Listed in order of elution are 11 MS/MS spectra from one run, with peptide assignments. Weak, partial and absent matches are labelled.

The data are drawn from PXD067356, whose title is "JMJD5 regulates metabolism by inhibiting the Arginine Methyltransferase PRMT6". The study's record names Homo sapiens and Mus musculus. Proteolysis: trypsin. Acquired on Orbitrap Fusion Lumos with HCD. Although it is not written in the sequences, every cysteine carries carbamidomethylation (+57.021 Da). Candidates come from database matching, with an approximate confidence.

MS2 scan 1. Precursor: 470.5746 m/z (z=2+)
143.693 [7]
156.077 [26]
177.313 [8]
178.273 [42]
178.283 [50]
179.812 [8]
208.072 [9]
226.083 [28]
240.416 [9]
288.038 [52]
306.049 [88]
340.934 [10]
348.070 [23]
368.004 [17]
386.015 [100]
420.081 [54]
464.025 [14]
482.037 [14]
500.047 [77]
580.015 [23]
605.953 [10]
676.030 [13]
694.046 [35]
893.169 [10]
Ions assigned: no ion series assigned
Ranking: no peptide assigned

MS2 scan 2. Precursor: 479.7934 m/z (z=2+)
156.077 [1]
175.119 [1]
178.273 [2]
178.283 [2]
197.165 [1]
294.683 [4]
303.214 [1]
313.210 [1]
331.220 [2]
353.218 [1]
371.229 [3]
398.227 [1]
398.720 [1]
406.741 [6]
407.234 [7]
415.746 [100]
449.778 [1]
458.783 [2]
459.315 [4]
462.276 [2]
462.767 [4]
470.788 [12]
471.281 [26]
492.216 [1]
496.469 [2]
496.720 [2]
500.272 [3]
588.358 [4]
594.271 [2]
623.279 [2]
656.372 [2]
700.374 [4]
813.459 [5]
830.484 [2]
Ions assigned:
y1+ 175.119
y2+ 303.214
y3+ 459.315
y4+ 588.358
y4++ 294.683
b4+ 371.229
b5+ 500.272
b6+ 656.372
b4-H2O+ 353.218
p-H2O++ 470.788
p-NH3++ 471.281
Ranking: {"GSLIERKR": "60%"}

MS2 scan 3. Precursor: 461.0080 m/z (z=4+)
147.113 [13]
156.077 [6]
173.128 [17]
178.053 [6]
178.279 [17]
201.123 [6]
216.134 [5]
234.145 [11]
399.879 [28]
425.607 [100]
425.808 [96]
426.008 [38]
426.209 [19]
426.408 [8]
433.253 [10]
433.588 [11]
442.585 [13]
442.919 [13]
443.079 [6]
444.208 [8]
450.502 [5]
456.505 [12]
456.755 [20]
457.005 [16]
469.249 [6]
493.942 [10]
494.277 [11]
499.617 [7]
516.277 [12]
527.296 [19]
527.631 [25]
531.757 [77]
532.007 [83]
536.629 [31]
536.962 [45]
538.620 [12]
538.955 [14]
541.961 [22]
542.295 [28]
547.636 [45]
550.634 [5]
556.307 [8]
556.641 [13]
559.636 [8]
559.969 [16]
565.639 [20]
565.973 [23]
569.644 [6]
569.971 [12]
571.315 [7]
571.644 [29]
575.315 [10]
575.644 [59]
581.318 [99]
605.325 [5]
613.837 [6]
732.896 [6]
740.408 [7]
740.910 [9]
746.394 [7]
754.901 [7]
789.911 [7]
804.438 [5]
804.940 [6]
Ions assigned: no ion series assigned
Ranking: not identified

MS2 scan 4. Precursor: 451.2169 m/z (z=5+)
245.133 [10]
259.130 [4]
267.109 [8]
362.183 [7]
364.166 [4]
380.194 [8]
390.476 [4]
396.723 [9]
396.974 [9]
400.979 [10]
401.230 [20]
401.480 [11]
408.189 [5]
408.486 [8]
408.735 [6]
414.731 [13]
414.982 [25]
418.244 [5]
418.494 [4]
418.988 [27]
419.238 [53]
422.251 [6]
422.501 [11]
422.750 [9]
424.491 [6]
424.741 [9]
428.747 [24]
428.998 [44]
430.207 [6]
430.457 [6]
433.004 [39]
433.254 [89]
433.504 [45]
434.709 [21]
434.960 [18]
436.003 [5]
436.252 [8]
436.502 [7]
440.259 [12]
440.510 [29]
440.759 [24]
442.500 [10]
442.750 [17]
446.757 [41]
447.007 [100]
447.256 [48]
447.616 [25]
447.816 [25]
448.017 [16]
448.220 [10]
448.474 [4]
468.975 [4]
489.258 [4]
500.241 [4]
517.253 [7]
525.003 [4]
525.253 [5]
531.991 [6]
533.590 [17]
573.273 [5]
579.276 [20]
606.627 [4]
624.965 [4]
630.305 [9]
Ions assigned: no ion series assigned
Ranking: unassigned

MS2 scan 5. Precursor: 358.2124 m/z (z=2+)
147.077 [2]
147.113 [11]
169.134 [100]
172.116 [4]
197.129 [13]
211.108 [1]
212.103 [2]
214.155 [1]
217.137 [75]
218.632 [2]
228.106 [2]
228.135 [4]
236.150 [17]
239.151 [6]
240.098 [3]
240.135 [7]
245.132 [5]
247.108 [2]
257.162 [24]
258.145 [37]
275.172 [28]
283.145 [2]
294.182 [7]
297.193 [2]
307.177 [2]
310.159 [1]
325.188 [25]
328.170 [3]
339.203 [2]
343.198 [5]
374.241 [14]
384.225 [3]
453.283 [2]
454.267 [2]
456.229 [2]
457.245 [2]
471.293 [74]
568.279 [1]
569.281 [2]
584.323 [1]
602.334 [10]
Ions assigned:
y1+ 147.113
y3+ 275.172
y5+ 471.293
y5++ 236.150
y6+ 602.334
b2+ 245.132
y3-H2O+ 257.162
y3-NH3+ 258.145
y5-NH3+ 454.267
a2+ 217.137
int(VP-CO) 169.134
int(VP) 197.129
int(VPAG) 325.188
int(MVP) 328.170
Ranking: {"LMVPAGK": "25%", "LMPVAGK": "10%"}
The order of two neighbouring residues is in doubt.

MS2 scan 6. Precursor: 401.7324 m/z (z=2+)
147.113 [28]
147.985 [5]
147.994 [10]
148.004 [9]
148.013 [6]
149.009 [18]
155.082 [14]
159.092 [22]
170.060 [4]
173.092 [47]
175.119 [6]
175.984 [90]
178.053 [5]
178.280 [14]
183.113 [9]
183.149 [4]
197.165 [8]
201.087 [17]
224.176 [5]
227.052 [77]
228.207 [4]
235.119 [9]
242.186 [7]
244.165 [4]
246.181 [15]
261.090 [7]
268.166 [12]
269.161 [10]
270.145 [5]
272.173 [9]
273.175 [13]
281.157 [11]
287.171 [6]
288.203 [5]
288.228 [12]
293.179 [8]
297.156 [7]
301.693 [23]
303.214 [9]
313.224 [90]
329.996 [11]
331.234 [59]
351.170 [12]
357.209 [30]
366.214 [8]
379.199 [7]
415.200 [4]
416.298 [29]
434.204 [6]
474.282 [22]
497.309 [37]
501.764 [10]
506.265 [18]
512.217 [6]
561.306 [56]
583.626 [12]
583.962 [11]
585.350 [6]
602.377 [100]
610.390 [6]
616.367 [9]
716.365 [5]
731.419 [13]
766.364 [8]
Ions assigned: no ion series assigned
Ranking: not identified

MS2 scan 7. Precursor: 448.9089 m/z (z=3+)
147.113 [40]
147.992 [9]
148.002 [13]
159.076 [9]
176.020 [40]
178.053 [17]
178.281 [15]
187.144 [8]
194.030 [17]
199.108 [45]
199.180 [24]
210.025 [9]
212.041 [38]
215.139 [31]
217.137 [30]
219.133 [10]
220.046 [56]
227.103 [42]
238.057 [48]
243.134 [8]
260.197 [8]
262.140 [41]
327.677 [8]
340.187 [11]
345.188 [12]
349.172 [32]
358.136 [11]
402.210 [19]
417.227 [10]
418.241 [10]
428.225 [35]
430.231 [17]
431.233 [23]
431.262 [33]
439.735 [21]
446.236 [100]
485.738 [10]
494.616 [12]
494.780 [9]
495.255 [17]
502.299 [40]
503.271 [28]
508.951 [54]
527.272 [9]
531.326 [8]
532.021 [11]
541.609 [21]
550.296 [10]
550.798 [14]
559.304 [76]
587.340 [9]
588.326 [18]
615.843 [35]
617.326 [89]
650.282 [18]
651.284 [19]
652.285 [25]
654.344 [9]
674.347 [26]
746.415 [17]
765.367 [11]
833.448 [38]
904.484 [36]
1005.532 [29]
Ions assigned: no ion series assigned
Ranking: no confident match

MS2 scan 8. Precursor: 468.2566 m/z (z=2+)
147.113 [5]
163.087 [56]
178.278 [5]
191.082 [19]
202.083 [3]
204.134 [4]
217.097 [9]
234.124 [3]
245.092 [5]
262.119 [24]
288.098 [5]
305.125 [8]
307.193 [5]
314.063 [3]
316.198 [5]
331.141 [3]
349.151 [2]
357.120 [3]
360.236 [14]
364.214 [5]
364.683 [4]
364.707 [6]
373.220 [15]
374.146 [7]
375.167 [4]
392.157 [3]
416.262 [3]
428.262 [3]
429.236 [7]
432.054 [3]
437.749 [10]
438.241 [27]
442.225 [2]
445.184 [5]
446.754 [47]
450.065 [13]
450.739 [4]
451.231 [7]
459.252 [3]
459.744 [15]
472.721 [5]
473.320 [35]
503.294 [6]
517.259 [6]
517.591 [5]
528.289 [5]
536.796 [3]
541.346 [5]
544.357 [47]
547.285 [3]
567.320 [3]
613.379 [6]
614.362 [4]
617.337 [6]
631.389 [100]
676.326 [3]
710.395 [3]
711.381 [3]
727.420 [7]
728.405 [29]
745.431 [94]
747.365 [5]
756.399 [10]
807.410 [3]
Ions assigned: no ion series assigned
Ranking: unassigned

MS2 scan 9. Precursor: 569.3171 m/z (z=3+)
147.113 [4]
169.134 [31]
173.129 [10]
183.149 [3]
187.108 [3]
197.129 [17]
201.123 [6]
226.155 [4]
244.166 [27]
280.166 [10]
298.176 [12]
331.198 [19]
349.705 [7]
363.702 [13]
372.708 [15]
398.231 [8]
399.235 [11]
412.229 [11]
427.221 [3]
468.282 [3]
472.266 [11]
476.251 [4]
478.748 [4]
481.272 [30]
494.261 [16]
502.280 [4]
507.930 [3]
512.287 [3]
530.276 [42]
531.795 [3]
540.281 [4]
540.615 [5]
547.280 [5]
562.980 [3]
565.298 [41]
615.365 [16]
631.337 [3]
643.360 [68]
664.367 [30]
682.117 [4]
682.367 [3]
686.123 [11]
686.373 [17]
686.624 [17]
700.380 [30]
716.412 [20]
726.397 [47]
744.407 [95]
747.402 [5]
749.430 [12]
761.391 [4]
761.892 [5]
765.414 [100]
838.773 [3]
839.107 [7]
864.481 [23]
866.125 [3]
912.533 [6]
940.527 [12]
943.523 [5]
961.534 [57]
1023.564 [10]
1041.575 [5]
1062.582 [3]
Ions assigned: no ion series assigned
Ranking: no confident match
Part of the spectrum fits: REIMLTPVTVAYSPK/3 at m/z 568.98, with y1+ 147.113, y2+ 244.166, y3+ 331.198, b3+ 399.235, y4+ 494.261, b4+ 530.276, y5+ 565.298, b5+ 643.360, y6+ 664.367, b6+ 744.407, y7+ 765.414, y8+ 864.481, b8+ 940.527, y9+ 961.534, b9+ 1041.575, y10+ 1062.582

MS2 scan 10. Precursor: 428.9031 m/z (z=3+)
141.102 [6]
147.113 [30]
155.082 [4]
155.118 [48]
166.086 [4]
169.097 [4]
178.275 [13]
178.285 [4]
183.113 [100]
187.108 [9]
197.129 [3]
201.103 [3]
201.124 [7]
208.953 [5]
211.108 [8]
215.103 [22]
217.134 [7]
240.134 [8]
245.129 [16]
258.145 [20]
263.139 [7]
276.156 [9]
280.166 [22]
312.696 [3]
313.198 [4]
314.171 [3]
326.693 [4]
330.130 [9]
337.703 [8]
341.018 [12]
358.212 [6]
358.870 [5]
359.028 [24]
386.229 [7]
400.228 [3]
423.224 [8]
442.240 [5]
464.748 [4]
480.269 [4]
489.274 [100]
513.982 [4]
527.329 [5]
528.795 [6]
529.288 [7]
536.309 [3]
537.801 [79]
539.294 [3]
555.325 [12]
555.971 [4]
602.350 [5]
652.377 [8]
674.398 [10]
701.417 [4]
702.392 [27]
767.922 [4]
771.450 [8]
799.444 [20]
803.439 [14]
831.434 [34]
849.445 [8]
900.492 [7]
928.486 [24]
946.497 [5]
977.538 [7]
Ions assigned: no ion series assigned
Ranking: none found

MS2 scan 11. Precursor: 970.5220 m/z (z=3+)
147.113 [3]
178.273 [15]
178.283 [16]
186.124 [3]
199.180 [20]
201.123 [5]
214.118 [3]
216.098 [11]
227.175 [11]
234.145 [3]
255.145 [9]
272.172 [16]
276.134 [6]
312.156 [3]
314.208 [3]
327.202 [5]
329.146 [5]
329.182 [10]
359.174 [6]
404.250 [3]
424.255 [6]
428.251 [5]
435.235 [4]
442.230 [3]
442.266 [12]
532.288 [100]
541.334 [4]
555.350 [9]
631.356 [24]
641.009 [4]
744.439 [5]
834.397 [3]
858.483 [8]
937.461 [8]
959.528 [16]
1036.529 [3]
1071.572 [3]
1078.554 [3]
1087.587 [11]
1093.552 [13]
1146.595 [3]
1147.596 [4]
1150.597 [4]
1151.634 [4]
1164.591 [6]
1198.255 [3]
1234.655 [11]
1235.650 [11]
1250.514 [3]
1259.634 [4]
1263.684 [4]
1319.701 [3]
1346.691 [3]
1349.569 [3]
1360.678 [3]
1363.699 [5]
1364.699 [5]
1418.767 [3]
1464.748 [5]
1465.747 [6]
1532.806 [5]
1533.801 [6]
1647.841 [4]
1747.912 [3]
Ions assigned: no ion series assigned
Ranking: no reliable match
Part of the spectrum fits: LISQIVSSITASLRFDGALNVDLTEFQTNLVPYPR/4 at m/z 970.27, with b2+ 227.175, y2+ 272.172, b3+ 314.208, y3+ 435.235, b4+ 442.266, y4+ 532.288, b5+ 555.350, y5+ 631.356, y6+ 744.439, y7+ 858.483, y8+ 959.528, y9+ 1087.587, y10+ 1234.655, y11+ 1363.699, y12+ 1464.748